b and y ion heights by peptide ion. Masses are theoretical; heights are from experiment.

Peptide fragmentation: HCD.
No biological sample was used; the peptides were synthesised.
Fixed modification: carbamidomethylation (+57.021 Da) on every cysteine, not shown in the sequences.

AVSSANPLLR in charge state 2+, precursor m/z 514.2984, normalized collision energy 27
<pre>
171.1128 [320] [b2]
175.1190 [30] [y1]
258.1448 [50] [b3]
288.2030 [20] [y2]
416.2140 [10] [b5]
429.2456 [50] [y8(2+)]
478.7798 [20] [y9(2+)]
498.3398 [220] [y4]
612.3828 [170] [y5]
683.4199 [160] [y6]
770.4519 [170] [y7]
857.4839 [999] [y8]
</pre>

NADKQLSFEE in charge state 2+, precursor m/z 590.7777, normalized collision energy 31
<pre>
148.0604 [999] [y1]
186.0873 [311] [b2]
301.1143 [65] [b3]
379.1956 [91] [b7(2+)]
424.1714 [143] [y3]
429.2092 [78] [b4]
452.7298 [65] [b8(2+)]
511.2035 [52] [y4]
557.2678 [169] [b5]
670.3519 [350] [b6]
757.3839 [311] [b7]
880.4411 [78] [y7]
904.4523 [234] [b8]
995.4680 [208] [y8]
1033.4949 [91] [b9]
1066.5051 [65] [y9]
</pre>

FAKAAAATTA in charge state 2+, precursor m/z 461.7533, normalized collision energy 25
<pre>
191.1026 [999] [y2]
219.1128 [100] [b2]
292.1503 [120] [y3]
316.1818 [60] [b7(2+)]
347.2078 [40] [b3]
366.7056 [130] [b8(2+)]
417.2294 [60] [b9(2+)]
418.2449 [60] [b4]
434.2245 [10] [y5]
489.2820 [110] [b5]
560.3191 [170] [b6]
631.3562 [450] [b7]
704.3937 [140] [y8]
732.4039 [609] [b8]
775.4308 [30] [y9]
833.4516 [60] [b9]
</pre>

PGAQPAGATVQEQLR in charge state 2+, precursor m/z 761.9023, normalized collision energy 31
<pre>
155.0815 [100] [b2]
175.1190 [40] [y1]
226.1186 [240] [b3]
288.2030 [10] [y2]
354.1772 [529] [b4]
416.2616 [30] [y3]
451.2299 [20] [b5]
522.2671 [30] [b6]
545.3042 [20] [y4]
585.3173 [120] [y11(2+)]
650.3256 [10] [b8]
673.3628 [50] [y5]
772.4312 [50] [y6]
873.4789 [100] [y7]
944.5160 [50] [y8]
1001.5374 [150] [y9]
1072.5746 [90] [y10]
1169.6273 [999] [y11]
1297.6859 [20] [y12]
1368.7230 [10] [y13]
1425.7445 [20] [y14]
</pre>

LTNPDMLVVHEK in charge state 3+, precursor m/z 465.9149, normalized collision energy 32
<pre>
147.1128 [220] [y1]
207.1108 [60] [y3(2+)]
215.1390 [370] [b2]
256.6450 [30] [y4(2+)]
276.1554 [210] [y2]
306.1792 [30] [y5(2+)]
329.1819 [110] [b3]
362.7213 [30] [y6(2+)]
413.2143 [909] [y3]
428.2415 [30] [y7(2+)]
485.7549 [60] [y8(2+)]
512.2827 [779] [y4]
534.2813 [999] [y9(2+)]
541.2617 [160] [b5]
560.7946 [20] [b10(2+)]
591.3028 [70] [y10(2+)]
611.3511 [889] [y5]
641.8267 [20] [y11(2+)]
672.3021 [100] [b6]
724.4352 [519] [y6]
855.4757 [519] [y7]
970.5026 [460] [y8]
1067.5554 [460] [y9]
</pre>

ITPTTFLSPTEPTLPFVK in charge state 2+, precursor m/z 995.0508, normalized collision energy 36
<pre>
147.1128 [60] [y1]
215.1390 [70] [b2]
246.1812 [200] [y2]
312.1918 [80] [b3]
393.2496 [70] [y3]
413.2395 [20] [b4]
490.3024 [999] [y4]
603.3865 [80] [y5]
661.3555 [20] [b6]
704.4341 [10] [y6]
801.4869 [300] [y7]
839.4586 [10] [y15(2+)]
930.5295 [30] [y8]
1031.5771 [20] [y9]
1128.6299 [180] [y10]
1215.6620 [130] [y11]
1328.7460 [50] [y12]
1475.8145 [20] [y13]
</pre>

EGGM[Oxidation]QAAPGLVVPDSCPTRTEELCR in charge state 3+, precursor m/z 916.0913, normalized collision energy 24
<pre>
391.1282 [24] [b4]
519.1868 [24] [b5]
590.2239 [47] [b6]
661.2610 [118] [b7]
704.8190 [47] [y11(2+)]
810.8589 [153] [y13(2+)]
860.3931 [82] [y14(2+)]
909.9273 [47] [y15(2+)]
994.9800 [35] [y17(2+)]
1043.5065 [999] [y18(2+)]
1079.0250 [259] [y19(2+)]
1114.5436 [118] [y20(2+)]
1126.5562 [12] [b12]
1178.5729 [47] [y21(2+)]
</pre>

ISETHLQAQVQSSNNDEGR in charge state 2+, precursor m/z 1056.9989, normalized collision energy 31
<pre>
175.1190 [125] [y1]
232.1404 [178] [y2]
361.1830 [464] [y3]
568.2725 [624] [b5]
681.3566 [999] [b6]
791.3278 [125] [y7]
809.4152 [571] [b7]
841.8957 [464] [y15(2+)]
878.3599 [464] [y8]
880.4523 [392] [b8]
892.4196 [464] [y16(2+)]
1000.4568 [125] [y18(2+)]
1006.4185 [642] [y9]
1008.5109 [178] [b9]
1105.4868 [518] [y10]
1107.5793 [375] [b10]
1233.5454 [500] [y11]
1235.6378 [125] [b11]
1304.5825 [803] [y12]
1432.6411 [660] [y13]
1545.7252 [143] [y14]
</pre>

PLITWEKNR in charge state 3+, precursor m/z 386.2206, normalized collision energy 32
<pre>
175.1190 [290] [y1]
209.1321 [20] [y3(2+)]
211.1441 [440] [b2]
273.6534 [10] [y4(2+)]
289.1619 [340] [y2]
324.2282 [110] [b3]
366.6930 [340] [y5(2+)]
417.2169 [430] [y6(2+)]
417.2568 [579] [y3]
425.2758 [80] [b4]
473.7589 [200] [y7(2+)]
530.3009 [90] [y8(2+)]
546.2994 [939] [y4]
611.3552 [10] [b5]
732.3787 [659] [y5]
833.4265 [999] [y6]
946.5105 [60] [y7]
</pre>

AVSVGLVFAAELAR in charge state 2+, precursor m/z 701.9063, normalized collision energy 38
<pre>
171.1128 [450] [b2]
175.1190 [270] [y1]
246.1561 [70] [y2]
258.1448 [320] [b3]
357.2133 [130] [b4]
359.2401 [180] [y3]
389.2163 [40] [y7(2+)]
414.2347 [50] [b5]
488.2827 [110] [y4]
527.3188 [40] [b6]
559.3198 [220] [y5]
630.3569 [340] [y6]
777.4254 [989] [y7]
876.4938 [719] [y8]
989.5778 [230] [y9]
1046.5994 [999] [y10]
1145.6677 [140] [y11]
1232.6997 [290] [y12]
</pre>

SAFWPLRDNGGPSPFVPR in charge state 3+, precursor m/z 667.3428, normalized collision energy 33
<pre>
159.0764 [40] [b2]
175.1190 [30] [y1]
272.1717 [40] [y2]
306.1448 [70] [b3]
308.1843 [50] [y5(2+)]
492.2242 [30] [b4]
518.3085 [10] [y4]
615.3613 [120] [y5]
649.8336 [10] [y12(2+)]
702.3933 [30] [y6]
706.3757 [30] [y13(2+)]
754.9020 [999] [y14(2+)]
799.4461 [40] [y7]
847.9417 [250] [y15(2+)]
856.4676 [10] [y8]
913.4890 [20] [y9]
921.4759 [100] [y16(2+)]
1027.5320 [20] [y10]
1142.5588 [20] [y11]
1201.5748 [20] [b11]
</pre>